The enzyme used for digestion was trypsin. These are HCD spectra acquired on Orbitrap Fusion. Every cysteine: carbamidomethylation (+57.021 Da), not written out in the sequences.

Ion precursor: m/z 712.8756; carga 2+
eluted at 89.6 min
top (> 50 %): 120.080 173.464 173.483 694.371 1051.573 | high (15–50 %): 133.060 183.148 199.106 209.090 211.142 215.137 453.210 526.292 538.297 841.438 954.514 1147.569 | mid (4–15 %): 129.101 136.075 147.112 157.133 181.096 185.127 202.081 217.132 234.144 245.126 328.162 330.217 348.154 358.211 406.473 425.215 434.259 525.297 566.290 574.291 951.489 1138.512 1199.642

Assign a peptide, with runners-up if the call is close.
EPFPLFPYSISK
Match confidence: 99%
Close rivals: none in contention

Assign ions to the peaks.
y1 at 147.112 | y2 at 234.144 | y4 at 434.259 | y6 at 694.371 | y7 at 841.438 | y8 at 954.514 | y9 at 1051.573 | y9²⁺ at 526.292 | y1-H2O at 129.101 | b2-H2O at 209.090 | b4-H2O at 453.210 | b5-H2O at 566.290 | a2 at 199.106 | internal PL-CO at 183.148 | internal PL at 211.142 | internal PF-CO at 217.132 | internal PF at 245.126 | internal PYS at 348.154 | internal FPL at 358.211 | immonium F at 120.080 | immonium Y at 136.075

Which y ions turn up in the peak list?
y1, y2, y4, y6, y7, y8 and y9.

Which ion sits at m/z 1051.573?
That's y9 at m/z 1051.573, in other words the last 9 residues (PLFPYSISK), charge 1+.